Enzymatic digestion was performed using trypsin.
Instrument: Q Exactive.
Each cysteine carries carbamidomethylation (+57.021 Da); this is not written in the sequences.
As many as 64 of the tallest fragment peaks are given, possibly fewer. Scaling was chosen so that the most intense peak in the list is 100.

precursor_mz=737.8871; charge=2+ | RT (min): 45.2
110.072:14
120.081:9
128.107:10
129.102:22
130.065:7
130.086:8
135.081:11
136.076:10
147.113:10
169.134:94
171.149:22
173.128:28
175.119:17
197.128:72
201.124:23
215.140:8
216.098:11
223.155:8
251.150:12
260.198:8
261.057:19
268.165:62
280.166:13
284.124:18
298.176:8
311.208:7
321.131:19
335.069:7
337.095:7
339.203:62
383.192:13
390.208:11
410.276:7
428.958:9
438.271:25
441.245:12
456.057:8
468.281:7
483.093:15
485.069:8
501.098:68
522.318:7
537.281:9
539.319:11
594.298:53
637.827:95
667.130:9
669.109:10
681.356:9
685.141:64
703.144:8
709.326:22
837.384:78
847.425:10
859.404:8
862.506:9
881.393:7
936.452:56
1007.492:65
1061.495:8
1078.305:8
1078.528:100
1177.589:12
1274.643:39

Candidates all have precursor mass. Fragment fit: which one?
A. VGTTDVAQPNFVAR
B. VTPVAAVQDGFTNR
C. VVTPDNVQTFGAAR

Answer: B
How many b and y ions match? 1 for A, 16 for B and 2 for C.

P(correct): 99%
Explained peaks: y10 at 1078.528 | y12(2+) at 637.827 | PV-28 internal at 169.134 | y7 at 837.384 | PV internal at 197.128 | y9 at 1007.492 | PVAA internal at 339.203 | PVA internal at 268.165 | y8 at 936.452 | y5 at 594.298 | y12 at 1274.643 | a2 at 173.128 | PVAAV internal at 438.271 | b2 at 201.124 | y6 at 709.326 | y1 at 175.119 | b3-18 at 280.166 | y11 at 1177.589 | TN internal at 216.098 | y3 at 390.208 | b6 at 539.319 | Imm-F at 120.081 | y4 at 537.281 | b3 at 298.176 | y10-17 at 1061.495 | b5 at 468.281